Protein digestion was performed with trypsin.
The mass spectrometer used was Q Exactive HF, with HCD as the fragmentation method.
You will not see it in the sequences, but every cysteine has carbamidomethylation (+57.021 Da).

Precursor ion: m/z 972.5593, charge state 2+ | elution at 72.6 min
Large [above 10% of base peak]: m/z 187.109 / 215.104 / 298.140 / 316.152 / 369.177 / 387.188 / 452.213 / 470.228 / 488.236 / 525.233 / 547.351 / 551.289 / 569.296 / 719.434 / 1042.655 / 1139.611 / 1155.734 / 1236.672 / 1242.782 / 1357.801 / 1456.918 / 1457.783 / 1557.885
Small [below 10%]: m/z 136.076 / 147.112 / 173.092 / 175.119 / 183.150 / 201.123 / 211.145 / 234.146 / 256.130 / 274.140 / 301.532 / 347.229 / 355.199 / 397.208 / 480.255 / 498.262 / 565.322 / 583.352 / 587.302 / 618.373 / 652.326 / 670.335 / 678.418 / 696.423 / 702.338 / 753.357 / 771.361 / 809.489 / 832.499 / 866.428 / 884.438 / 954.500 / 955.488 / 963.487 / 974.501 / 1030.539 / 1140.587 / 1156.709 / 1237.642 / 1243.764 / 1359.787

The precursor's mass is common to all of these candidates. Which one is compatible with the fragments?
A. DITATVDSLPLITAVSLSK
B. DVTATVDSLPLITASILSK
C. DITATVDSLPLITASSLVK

B fits best.

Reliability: 0.99
Identified fragments:
1042.655	y(10)
470.228	b(5)-H2O
1357.801	y(13)
369.177	b(4)-H2O
298.140	b(3)-H2O
488.236	b(5)
316.152	b(3)
569.296	b(6)-H2O
719.434	y(7)
215.104	b(2)
1242.782	y(12)
1557.885	y(15)
187.109	a(2)
387.188	b(4)
1155.734	y(11)
547.351	y(5)
256.130	TAT-H2O internal
347.229	y(3)
618.373	y(6)
173.092	TA internal
587.302	b(6)
234.146	y(2)
771.361	b(8)-H2O
274.140	TAT internal
832.499	y(8)
147.112	y(1)
702.338	b(7)
183.150	LP-CO internal
201.123	VT internal
211.145	LP internal
884.438	b(9)-H2O